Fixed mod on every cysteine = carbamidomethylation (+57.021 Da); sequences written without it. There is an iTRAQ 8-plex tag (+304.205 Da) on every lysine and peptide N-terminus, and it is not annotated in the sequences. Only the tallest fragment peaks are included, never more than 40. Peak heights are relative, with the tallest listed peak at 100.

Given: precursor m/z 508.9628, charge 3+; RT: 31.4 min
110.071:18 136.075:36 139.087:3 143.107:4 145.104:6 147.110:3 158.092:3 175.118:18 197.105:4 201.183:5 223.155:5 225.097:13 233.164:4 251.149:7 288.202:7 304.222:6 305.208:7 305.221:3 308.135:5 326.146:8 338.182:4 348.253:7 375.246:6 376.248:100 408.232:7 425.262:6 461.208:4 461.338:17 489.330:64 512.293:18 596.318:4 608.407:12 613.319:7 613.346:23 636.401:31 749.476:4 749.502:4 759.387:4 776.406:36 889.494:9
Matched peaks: immonium H (110.071), immonium Y (136.075), y1-NH3 (158.092), y1 (175.118), HL-CO internal (223.155), SH internal (225.097), HL internal (251.149), y2 (288.202), TSH-H2O internal (308.135), TSH internal (326.146), SHL internal (338.182), a1 (348.253), b1 (376.248), y3-NH3 (408.232), y3 (425.262), a2 (461.338), b2 (489.330), y4 (512.293), y5-NH3 (596.318), a3 (608.407), y5 (613.346), b3 (636.401), b4 (749.476), y6-NH3 (759.387), y6 (776.406), y7 (889.494)
Call: ALFLYTSHLR, probability 99%
Modified residues: only the fixed ones | Elemental formula: C65[13C]7H113N18[15N]O17 | Theoretical neutral mass: 1523.8767 Da | Precursor mass error: -6.6 ppm | Measured neutral mass: 1523.867 Da

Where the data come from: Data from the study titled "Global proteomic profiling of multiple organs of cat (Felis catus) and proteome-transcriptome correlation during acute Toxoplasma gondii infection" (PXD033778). Organism(s): Felis catus. Sample details: time: 7 days post-infection. The peptides result from digestion with trypsin. Analysis was carried out on TripleTOF 5600.